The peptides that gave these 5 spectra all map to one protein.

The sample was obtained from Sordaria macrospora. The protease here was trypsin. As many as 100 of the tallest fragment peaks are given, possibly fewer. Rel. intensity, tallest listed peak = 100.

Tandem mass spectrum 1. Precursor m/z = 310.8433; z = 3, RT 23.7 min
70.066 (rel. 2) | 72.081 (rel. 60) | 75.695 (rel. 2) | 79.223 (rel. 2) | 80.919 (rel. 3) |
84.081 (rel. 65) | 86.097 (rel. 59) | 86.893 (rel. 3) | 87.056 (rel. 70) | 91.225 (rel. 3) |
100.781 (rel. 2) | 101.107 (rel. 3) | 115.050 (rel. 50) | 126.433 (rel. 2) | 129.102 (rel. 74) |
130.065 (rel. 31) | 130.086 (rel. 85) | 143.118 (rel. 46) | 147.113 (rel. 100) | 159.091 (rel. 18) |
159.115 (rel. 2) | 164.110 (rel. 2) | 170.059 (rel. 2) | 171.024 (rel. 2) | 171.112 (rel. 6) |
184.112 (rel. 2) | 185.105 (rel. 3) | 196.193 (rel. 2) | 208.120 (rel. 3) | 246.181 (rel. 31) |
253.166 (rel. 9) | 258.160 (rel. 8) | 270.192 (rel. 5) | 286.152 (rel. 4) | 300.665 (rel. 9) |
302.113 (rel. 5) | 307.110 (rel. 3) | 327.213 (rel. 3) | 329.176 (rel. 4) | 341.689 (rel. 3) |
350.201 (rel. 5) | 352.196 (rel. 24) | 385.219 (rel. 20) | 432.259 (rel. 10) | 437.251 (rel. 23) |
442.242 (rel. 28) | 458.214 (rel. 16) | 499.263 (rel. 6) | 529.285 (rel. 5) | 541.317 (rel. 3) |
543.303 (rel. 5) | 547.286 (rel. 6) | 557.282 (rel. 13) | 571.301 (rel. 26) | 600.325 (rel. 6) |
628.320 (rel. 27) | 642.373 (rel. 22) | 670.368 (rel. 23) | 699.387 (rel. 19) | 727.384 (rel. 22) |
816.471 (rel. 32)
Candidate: GGLRDWVK
Conf.: 99%
Peaks accounted for:
147.113: y1
130.086: y1-NH3
129.102: y1-H2O
87.056: a2
84.081: K-NH3 immonium
72.081: V immonium
86.097: L/I immonium
115.050: b2
143.118: int(GL-CO)
816.471: y6
246.181: y2
442.242: int(GLRD)
571.301: int(LRDW)
352.196: y5++
437.251: y7++
385.219: int(LRD)
159.091: W immonium
458.214: int(RDW)
557.282: int(RDWV)
432.259: y3
258.160: int(WV-CO)
547.286: y4
171.112: int(GL)
499.263: b5
270.192: int(LR)
302.113: int(DW)
286.152: int(WV)
208.120: y3-NH3++
327.213: int(GLR)
101.107: K immonium

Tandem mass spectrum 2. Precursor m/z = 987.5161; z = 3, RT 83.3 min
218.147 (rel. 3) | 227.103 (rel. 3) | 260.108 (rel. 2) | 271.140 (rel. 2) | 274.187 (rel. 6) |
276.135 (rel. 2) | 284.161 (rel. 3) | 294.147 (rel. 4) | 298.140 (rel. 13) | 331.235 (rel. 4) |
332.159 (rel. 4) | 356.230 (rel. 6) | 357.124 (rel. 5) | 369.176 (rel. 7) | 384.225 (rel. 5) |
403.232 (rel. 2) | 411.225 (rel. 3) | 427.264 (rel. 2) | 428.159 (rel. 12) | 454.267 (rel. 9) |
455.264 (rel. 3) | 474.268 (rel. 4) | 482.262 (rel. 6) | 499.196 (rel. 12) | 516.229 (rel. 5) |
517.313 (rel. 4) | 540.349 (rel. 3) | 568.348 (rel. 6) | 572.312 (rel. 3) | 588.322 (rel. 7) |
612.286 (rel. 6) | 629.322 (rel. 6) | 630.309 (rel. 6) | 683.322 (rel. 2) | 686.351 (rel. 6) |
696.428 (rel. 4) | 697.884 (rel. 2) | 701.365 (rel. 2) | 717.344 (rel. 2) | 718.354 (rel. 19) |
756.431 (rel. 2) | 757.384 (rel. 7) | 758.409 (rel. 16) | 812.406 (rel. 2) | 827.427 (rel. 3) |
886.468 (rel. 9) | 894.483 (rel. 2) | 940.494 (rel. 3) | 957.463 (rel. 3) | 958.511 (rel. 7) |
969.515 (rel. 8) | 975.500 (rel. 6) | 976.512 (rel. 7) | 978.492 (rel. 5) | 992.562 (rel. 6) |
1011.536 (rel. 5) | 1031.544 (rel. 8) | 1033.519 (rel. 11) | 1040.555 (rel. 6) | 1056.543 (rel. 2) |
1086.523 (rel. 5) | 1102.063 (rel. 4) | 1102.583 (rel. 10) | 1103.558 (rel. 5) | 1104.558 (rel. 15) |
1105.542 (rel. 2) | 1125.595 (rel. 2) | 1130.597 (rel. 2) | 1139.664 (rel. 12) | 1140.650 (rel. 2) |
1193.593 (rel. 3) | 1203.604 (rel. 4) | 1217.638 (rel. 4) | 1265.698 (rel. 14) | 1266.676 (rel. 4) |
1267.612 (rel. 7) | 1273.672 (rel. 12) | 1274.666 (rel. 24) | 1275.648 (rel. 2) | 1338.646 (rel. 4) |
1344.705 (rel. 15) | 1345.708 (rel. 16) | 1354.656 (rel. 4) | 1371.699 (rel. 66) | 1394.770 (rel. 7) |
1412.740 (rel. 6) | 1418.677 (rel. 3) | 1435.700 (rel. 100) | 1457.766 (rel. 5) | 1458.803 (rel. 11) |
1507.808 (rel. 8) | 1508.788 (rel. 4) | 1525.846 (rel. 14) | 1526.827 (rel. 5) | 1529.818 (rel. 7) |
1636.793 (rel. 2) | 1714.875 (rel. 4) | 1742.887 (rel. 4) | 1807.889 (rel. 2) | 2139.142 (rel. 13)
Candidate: GIGGVALKPAAGFWSIPAYAM(+15.99)QGLNAEVR
Conf.: 99%
Peaks accounted for:
1435.700: y13
1371.699: y13-CH4SO
718.354: y13++
758.409: y7
1104.558: y10
1525.846: b16
2139.142: b22-CH4SO
1139.664: b13
1033.519: y9
886.468: y8
969.515: y9-CH4SO
1267.612: y11
1394.770: b15-H2O
686.351: y13-CH4SO++
356.230: a5
1040.555: y10-CH4SO
274.187: y2
568.348: b7
1412.740: b15
1086.523: y10-H2O
384.225: b5
696.428: b8
332.159: int(PAY)
1338.646: y12
474.268: y4
1102.063: b22++
540.349: a7
455.264: b6
1418.677: y13-NH3
276.135: int(AGF)
1130.597: b23++
403.232: y3
697.884: b15-H2O++
427.264: a6
Probable second peptide in the scan: APEALFQPSVLGLESGGIHVTTFNSIM(+15.99)K (3+), giving y2 294.147, b3 298.140, b4 369.176, b5 482.262, b7 757.384, y9 1056.543, y10 1193.593, y15 1636.793

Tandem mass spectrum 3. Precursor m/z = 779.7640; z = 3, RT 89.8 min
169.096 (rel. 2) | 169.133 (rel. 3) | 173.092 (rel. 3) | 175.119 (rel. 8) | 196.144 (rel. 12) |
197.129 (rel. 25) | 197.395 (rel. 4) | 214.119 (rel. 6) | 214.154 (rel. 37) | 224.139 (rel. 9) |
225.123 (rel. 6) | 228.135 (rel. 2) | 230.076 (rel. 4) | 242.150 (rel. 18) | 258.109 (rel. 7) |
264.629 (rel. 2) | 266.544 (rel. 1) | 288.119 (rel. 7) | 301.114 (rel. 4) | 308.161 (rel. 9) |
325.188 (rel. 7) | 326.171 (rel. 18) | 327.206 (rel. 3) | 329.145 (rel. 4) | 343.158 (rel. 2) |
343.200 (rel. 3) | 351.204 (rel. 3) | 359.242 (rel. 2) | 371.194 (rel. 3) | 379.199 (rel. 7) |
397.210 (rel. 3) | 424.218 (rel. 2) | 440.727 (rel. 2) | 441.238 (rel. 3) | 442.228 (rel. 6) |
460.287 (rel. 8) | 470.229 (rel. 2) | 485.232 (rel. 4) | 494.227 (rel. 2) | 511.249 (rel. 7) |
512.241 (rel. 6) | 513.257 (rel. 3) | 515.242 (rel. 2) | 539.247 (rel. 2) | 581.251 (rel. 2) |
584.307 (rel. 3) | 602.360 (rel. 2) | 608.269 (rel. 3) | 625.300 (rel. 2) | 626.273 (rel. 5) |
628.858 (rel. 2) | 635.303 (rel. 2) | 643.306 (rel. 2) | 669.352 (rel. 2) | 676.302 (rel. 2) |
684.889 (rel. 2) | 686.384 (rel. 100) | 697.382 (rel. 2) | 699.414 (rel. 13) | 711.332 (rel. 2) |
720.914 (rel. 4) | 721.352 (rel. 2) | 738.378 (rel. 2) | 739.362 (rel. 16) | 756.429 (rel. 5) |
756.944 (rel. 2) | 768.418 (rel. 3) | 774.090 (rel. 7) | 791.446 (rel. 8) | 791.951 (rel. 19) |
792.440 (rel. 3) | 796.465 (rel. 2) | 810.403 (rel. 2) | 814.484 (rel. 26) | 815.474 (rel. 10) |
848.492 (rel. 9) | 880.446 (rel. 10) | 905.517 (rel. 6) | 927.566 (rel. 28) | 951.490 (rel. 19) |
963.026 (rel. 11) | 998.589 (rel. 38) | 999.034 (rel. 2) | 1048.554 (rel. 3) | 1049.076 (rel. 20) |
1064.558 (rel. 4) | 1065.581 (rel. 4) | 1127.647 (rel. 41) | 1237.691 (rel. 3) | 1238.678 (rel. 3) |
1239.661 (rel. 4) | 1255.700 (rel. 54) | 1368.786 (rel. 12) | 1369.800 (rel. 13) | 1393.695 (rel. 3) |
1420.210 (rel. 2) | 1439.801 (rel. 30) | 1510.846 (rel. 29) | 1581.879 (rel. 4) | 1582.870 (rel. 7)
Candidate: QLTADNLAAAIQEALKPETLAR
Conf.: 99%
Peaks accounted for:
686.384: y6
1255.700: y11
1127.647: y10
998.589: y9
214.154: a2
1439.801: y13
1510.846: y14
927.566: y8
814.484: y7
951.490: b10-H2O
242.150: b2
326.171: b3-NH3
739.362: b7-NH3
1369.800: y12 13C
1368.786: y12
880.446: b9-H2O
224.139: b2-H2O
791.446: y15++
175.119: y1
460.287: y4
774.090: parent-NH3+++
288.119: int(TAD)
511.249: b5-H2O
258.109: int(QE)
325.188: b3-H2O
1582.870: y15 13C
225.123: b2-NH3
512.241: b5-NH3
214.119: int(AAA)
442.228: int(AIQE)
626.273: b6-NH3
301.114: int(ADN)
329.145: int(QEA)
230.076: int(DN)
1581.879: y15
1064.558: b11-H2O
1238.678: y11-NH3
173.092: int(TA)
1237.691: y11-H2O
397.210: b4-NH3
441.238: int(PETL)
1048.554: y20++
343.200: b3
1393.695: b14-NH3
371.194: int(IQE)
810.403: b8-NH3
684.889: y12++
669.352: y6-NH3
796.465: y7-H2O
625.300: b6-H2O
359.242: y3
738.378: b7-H2O
643.306: b6
228.135: int(NL)

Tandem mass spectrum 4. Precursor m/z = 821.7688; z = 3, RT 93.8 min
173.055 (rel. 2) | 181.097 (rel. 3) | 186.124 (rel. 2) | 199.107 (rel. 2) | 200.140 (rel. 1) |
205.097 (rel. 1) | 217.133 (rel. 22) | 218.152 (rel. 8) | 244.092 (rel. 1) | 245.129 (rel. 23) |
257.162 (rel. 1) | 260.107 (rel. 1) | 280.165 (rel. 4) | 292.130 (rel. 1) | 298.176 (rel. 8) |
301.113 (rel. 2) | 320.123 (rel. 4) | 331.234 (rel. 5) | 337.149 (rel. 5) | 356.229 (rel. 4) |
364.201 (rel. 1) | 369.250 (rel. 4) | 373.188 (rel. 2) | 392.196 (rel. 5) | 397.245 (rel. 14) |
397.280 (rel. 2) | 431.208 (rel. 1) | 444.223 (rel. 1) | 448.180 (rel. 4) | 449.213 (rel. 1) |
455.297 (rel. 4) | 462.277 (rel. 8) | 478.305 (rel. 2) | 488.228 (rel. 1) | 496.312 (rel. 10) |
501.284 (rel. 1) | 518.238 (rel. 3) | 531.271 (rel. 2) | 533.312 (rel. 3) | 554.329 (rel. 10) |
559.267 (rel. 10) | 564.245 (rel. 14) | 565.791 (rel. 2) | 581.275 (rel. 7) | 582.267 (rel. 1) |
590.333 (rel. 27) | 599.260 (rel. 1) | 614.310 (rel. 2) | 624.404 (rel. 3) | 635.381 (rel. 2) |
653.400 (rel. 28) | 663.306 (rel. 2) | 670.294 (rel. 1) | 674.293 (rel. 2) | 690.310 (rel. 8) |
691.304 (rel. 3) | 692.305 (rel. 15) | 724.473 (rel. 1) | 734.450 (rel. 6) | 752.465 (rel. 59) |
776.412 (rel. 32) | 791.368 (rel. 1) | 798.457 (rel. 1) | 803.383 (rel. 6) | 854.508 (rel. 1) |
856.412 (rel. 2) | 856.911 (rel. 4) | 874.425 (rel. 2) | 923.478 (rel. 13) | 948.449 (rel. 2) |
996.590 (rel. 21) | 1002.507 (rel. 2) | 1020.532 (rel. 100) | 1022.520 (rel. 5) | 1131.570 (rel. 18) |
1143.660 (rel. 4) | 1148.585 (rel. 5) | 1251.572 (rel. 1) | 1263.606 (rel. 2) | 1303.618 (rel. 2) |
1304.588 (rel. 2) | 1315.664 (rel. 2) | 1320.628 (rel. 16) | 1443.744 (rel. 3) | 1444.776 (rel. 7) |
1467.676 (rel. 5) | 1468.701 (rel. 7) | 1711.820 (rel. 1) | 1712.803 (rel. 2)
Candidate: AGKPTVVVPFFGDQPFWGAMIAK
Conf.: 99%
Peaks accounted for:
1020.532: y9
752.465: b8
776.412: y7
653.400: b7
590.333: y6
245.129: int(PF)
217.133: int(PF-CO)
996.590: b10
1131.570: y10-NH3
1320.628: y12
692.305: int(PFFGDQ)
564.245: int(PFFGD)
397.245: int(PTVV)
923.478: y8
496.312: int(PTVVV)
554.329: b6
559.267: int(QPFW)
690.310: int(PFWGAM)
218.152: y2
462.277: y4
298.176: int(PTV)
734.450: b8-H2O
331.234: y3
392.196: int(PFF)
1148.585: y10
280.165: int(PTV-H2O)
320.123: int(FGD)
1143.660: b11
448.180: int(FGDQ)
533.312: y5
1443.744: b14
181.097: int(PT-H2O)
186.124: int(GK)
1263.606: y11
1303.618: y12-NH3
635.381: b7-H2O
373.188: int(QPF)
199.107: int(PT)
173.055: int(GD)
301.113: int(GDQ)
856.412: y15++
1711.820: y15
724.473: a8
205.097: int(FG)
431.208: int(PFW)
257.162: b3
260.107: int(GAM)
244.092: int(DQ)
200.140: y2-H2O
488.228: int(PFWG)

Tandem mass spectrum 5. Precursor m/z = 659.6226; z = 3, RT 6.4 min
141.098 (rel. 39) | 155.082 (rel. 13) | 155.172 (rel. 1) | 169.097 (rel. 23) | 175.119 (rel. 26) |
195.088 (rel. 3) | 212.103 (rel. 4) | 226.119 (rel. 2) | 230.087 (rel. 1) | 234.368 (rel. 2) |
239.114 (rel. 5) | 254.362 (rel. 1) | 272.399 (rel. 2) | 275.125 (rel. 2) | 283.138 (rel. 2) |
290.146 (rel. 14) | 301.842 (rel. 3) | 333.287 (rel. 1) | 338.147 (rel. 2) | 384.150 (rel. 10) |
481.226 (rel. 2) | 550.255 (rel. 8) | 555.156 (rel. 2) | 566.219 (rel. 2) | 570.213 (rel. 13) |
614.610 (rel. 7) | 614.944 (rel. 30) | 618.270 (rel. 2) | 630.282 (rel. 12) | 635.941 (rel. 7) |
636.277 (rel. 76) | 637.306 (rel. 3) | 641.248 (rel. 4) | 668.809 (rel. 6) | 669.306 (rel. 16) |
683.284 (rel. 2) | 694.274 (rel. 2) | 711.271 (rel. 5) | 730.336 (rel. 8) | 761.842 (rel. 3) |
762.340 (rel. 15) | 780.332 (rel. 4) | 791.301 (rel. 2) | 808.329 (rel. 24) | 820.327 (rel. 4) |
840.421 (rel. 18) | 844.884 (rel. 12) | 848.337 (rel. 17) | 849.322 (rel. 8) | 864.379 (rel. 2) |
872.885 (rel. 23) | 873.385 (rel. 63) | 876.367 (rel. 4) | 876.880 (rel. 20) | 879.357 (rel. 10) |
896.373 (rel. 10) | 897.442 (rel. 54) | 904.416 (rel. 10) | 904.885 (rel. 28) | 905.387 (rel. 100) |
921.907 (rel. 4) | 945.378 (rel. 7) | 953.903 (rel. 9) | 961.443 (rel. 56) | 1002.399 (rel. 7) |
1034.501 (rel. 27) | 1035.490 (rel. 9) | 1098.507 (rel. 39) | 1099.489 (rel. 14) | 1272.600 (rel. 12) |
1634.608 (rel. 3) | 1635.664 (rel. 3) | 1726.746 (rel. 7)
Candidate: APGGGDADTHHGPIQM(+15.99)EDR
Conf.: 99%
Peaks accounted for:
961.443: y8
897.442: y8-CH4SO
1098.507: y9
904.885: y17++
1034.501: y9-CH4SO
175.119: y1
872.885: y17-CH4SO++
169.097: b2
840.421: y7-CH4SO
290.146: y2
630.282: y5-CH4SO
896.373: y17-NH3++
384.150: int(PGGGD)
904.416: y7
879.357: b10
635.941: y18+++
668.809: y11++
641.248: b8
212.103: int(PGG)
876.367: y16++
761.842: y13++
694.274: y5
481.226: y8++
226.119: b3
283.138: b4
566.219: y4

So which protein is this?
Glycosyltransferase family 28 N-terminal domain-containing protein (SMACR_05173, A0A8S8ZVY4).

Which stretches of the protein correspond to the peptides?
AGKPTVVVPFFGDQPFWGAMIAK (512-534), QLTADNLAAAIQEALKPETLAR (546-567), GIGGVALKPAAGFWSIPAYAMQGLNAEVR (894-922), GGLRDWVK (972-979), APGGGDADTHHGPIQMEDR (1341-1359).

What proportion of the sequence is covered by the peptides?
101 of 1386 residues, which is 7%.